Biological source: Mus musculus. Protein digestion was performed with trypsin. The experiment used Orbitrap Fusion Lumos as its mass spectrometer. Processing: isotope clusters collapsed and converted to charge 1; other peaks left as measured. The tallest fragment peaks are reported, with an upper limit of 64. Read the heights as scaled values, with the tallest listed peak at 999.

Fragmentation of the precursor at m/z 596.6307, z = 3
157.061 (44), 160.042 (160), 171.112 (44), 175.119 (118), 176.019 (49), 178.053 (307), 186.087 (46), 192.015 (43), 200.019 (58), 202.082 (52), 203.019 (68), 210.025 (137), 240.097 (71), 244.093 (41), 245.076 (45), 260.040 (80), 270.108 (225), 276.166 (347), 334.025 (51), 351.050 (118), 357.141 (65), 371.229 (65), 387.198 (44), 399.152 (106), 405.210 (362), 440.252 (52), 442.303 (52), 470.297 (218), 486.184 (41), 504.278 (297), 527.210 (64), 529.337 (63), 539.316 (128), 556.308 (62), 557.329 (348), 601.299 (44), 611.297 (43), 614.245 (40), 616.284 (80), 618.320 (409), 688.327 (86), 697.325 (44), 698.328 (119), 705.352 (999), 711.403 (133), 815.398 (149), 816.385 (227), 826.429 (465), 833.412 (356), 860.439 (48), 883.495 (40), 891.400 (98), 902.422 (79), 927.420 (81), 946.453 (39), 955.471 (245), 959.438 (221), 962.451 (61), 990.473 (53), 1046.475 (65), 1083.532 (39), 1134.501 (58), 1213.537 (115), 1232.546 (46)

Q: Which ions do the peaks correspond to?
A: {"y1": 175.119, "int. SN": 202.082, "int. DE": 245.076, "int. PGD": 270.108, "y2": 276.166, "int. SPGD": 357.141, "b3": 371.229, "y3-H2O": 387.198, "int. PGDE": 399.152, "y3": 405.210, "a4": 442.303, "b4": 470.297, "y4": 504.278, "int. PGDEQ": 527.210, "a5": 529.337, "b5-H2O": 539.316, "b5": 557.329, "y5-NH3": 601.299, "int. PGDEQS": 614.245, "y11^2+": 616.284, "y5": 618.320, "y6-NH3": 688.327, "y6": 705.352, "b7": 711.403, "y7-H2O": 815.398, "y7-NH3": 816.385, "b8": 826.429, "y7": 833.412, "b9": 955.471, "y8": 962.451, "b10": 1083.532, "y10": 1134.501, "y11-H2O": 1213.537}

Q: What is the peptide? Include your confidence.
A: KLEVSPGDEQSNVETR
Confidence: 99%
Next best: none found

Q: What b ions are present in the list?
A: b3, b4, b5, b7, b8, b9 and b10.

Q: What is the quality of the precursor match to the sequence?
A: Error in ppm: +0.3 (calculated m/z 596.6305).